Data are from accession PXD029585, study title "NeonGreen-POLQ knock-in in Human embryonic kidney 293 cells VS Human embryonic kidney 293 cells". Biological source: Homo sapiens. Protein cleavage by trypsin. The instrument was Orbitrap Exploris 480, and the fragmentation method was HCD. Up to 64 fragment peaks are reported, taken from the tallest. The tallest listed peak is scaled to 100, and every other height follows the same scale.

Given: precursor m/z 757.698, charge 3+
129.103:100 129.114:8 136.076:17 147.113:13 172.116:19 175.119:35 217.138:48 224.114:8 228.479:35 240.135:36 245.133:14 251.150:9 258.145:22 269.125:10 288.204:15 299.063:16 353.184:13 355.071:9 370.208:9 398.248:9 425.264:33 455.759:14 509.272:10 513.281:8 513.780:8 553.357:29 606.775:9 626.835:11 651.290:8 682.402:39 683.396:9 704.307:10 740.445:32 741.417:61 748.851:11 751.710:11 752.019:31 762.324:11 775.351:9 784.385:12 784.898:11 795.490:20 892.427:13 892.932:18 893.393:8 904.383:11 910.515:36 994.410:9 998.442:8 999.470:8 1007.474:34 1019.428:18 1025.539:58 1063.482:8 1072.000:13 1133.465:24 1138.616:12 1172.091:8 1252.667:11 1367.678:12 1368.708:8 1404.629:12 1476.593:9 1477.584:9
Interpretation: KETESEAEDNLDDLEKHLR (prob. 0.99)
Mods: none
Elemental formula: C93H151N27O39
Bond coverage: 16 of 18
Protein match: Serine/arginine repetitive matrix protein 1 (SRRM1, Q8IYB3)
Organism: Homo sapiens
Neutral mass: 2270.072 Da
Residues whose order the peaks leave open: T3-E4, S5-E6
Fragment assignments:
129.114 R immonium
175.119 y1
240.135 b2-H2O
251.150 int. HL
258.145 b2
288.204 y2
398.248 y6^2
425.264 y3
455.759 y7^2
513.281 y8^2
513.780 y8^2 13C
553.357 y4
626.835 y10^2
682.402 y5
704.307 b6
752.019 precursor-NH3^3
775.351 b7
784.385 y13^2
795.490 y6
892.427 y15^2
892.932 y15^2 13C
904.383 b8
910.515 y7
1007.474 y17^2
1019.428 b9
1025.539 y8
1063.482 y18-NH3^2
1072.000 y18^2
1133.465 b10
1138.616 y9
1252.667 y10
1367.678 y11
1476.593 b13
1477.584 b13 13C